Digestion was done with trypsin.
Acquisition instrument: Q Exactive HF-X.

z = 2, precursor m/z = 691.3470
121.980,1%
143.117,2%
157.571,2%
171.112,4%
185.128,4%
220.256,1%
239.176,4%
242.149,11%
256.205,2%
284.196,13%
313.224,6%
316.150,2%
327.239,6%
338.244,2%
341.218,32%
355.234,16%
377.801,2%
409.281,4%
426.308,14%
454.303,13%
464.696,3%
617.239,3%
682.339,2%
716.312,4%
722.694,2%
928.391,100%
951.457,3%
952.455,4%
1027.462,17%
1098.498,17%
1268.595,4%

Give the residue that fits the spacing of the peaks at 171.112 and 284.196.
A difference of 113.084 is observed; it matches leucine or isoleucine (L/I), residue mass 113.084.

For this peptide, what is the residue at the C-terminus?
Lysine, symbol K.

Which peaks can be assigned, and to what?
  143.117 a2
  171.112 b2
  185.128 internal IA
  242.149 internal GIA
  256.205 a3
  284.196 b3
  327.239 a4
  341.218 internal GIAV
  355.234 b4
  426.308 a5
  454.303 b5
  464.696 y8(2+)
  617.239 y5
  682.339 p-H2O(2+)
  716.312 y6
  928.391 y8
  1027.462 y9
  1098.498 y10
  1268.595 y12

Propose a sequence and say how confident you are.
* IGIAVPDVYSAC[Methylthio]K, 0.99